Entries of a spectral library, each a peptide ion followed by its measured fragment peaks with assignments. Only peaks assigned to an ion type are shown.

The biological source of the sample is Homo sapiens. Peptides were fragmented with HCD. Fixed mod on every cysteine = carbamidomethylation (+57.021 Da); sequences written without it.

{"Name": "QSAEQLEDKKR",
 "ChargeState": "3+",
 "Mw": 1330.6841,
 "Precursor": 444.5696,
 "masses": [101.072,102.055,112.087,131.081,159.076,173.092,175.119,188.103,198.087,199.072,201.087,216.098,216.158,270.108,273.671,303.213,329.148,329.187,338.193,372.870,373.170,394.735,398.167,399.152,401.883,416.176,431.311,438.565,449.759,450.252,458.764,514.281,523.286,526.224,546.339,550.295,558.804,593.813,602.321,639.308,675.377,788.465],
 "heights": [0.127,0.133,0.014,0.031,0.037,0.041,0.133,0.023,0.028,0.067,0.075,0.036,0.077,0.013,0.075,0.034,0.011,0.029,0.060,0.054,0.020,0.153,0.033,0.033,0.013,0.012,0.053,1.000,0.097,0.199,0.160,0.158,0.207,0.067,0.101,0.013,0.237,0.013,0.138,0.029,0.105,0.059],
 "assignment": ["a1","E immonium","R-NH3 immonium","int SA-CO","int SA","int AE-CO","y1","a2","b2-H2O","b2-NH3","int AE","b2","y3^2","b3-NH3","y4^2","y2","int AEQ","y5-H2O^2","y5^2","y9^3","int EDK","y6^2","b4-H2O","b4-NH3","y10^3","b4","y3","precursor-H2O^3","y7-H2O^2","y7-NH3^2","y7^2","y8-H2O^2","y8^2","b5-H2O","y4","y9-NH3^2","y9^2","y10-NH3^2","y10^2","b6-H2O","y5","y6"]}
ID confidence: firm

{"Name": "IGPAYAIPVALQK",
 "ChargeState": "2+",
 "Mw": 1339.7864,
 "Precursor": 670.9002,
 "masses": [127.087,129.103,130.087,136.076,141.103,143.118,147.113,155.082,169.097,169.134,171.113,183.149,197.129,207.113,211.144,226.119,235.108,242.150,257.161,258.144,268.166,275.172,306.145,311.208,313.187,332.161,339.203,348.192,381.250,388.255,389.183,403.198,459.294,474.273,502.266,509.309,516.282,545.310,555.291,558.360,573.305,585.848,614.361,638.393,655.415,658.396,661.890,686.389,768.499,783.441,839.536,1002.600,1073.637,1170.688,1227.712],
 "heights": [0.038,0.019,0.012,0.026,0.096,0.011,0.027,0.064,0.165,0.037,0.020,0.030,0.040,0.012,0.013,0.143,0.030,0.021,0.032,0.054,0.177,0.064,0.023,0.092,0.015,0.129,0.067,0.022,0.073,0.088,0.077,0.227,0.119,0.084,0.049,0.071,0.079,0.097,0.021,0.018,0.125,0.109,0.018,0.030,1.000,0.021,0.012,0.040,0.270,0.014,0.408,0.350,0.129,0.020,0.043],
 "assignment": ["int GP-CO","y1-H2O","y1-NH3","Y immonium","int PA-CO","a2","y1","int GP","int PA","int PV-CO","b2","int IP-CO","int PV","int AY-CO","int IP","int GPA","int AY","int LQ","y2-H2O","y2-NH3","b3","y2","int AYA","a4","int ALQ","int PAY","b4","int YAI","int AIPV","y3","int GPAY","int PAYA","y4","a5","b5","int PVALQ","int PAYAI","a6","b6-H2O","y5","b6","y11^2","y12^2","y6-NH3","y6","a7","precursor-H2O^2","b7","y7","b8","y8","y9","y10","y11","y12"]}
ID confidence: firm

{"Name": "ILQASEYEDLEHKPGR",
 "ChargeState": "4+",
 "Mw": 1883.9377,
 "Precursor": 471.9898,
 "masses": [136.075,155.081,159.076,172.107,175.119,189.087,199.071,199.180,200.103,201.123,215.138,217.081,225.123,227.175,229.118,232.140,242.149,243.133,245.076,249.098,265.118,266.161,267.107,293.112,297.676,313.188,329.192,355.233,362.195,408.139,418.740,426.271,457.287,476.253,495.293,531.769,540.774,594.346,613.299,622.305,677.822,686.825,723.388,730.342,765.860,836.473,951.502,1080.549],
 "heights": [0.752,0.077,0.046,0.061,0.283,0.051,0.131,0.390,0.093,0.129,0.042,0.104,0.053,0.151,0.067,0.044,0.220,0.053,0.071,0.064,0.112,0.144,0.110,0.067,0.250,0.079,1.000,0.186,0.047,0.095,0.236,0.067,0.444,0.447,0.042,0.294,0.429,0.468,0.043,0.516,0.142,0.080,0.208,0.119,0.101,0.084,0.101,0.053],
 "assignment": ["Y immonium","int PG","int AS","int QA-CO","y1","int SE-CO","int SE-H2O","a2","int QA","int DL-CO","int LE-CO","int SE","int LE-H2O","b2","int DL","y2","int LQ","int LE","int ED","int EH-H2O","int EY-CO","int HK","int EH","int EY","y5^2","int LQA","y3","b3","y6^2","int YED","y7^2","b4","y4","y8^2","b5-H2O","y9-H2O^2","y9^2","y5","y10-H2O^2","y10^2","y11-H2O^2","y11^2","y6","y12^2","y13^2","y7","y8","y9"]}
ID confidence: firm

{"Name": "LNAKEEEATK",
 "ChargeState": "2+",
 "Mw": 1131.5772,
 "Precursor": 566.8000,
 "masses": [84.045,84.081,86.097,87.056,102.056,129.102,130.086,147.113,173.093,186.087,200.140,211.108,228.134,248.161,271.177,299.173,301.189,319.199,448.244,453.233,501.740,510.253,558.280,577.286,688.313,706.322,814.394,834.416,905.456,1002.472,1019.502],
 "heights": [0.146,0.598,0.824,0.043,0.196,1.000,0.159,0.443,0.045,0.036,0.268,0.104,0.395,0.153,0.117,0.130,0.043,0.097,0.054,0.168,0.114,0.532,0.402,0.107,0.095,0.314,0.134,0.242,0.408,0.038,0.058],
 "assignment": ["E-H2O immonium","K-NH3 immonium","L/I immonium","N immonium","E immonium","y1-H2O","y1-NH3","y1","int AT","int NA","a2","b2-NH3","b2","y2","a3","b3","y3-H2O","y3","y4","y8^2","y9-NH3^2","y9^2","precursor-NH3^2","y5","y6-H2O","y6","b7","y7","y8","y9-NH3","y9"]}
ID confidence: firm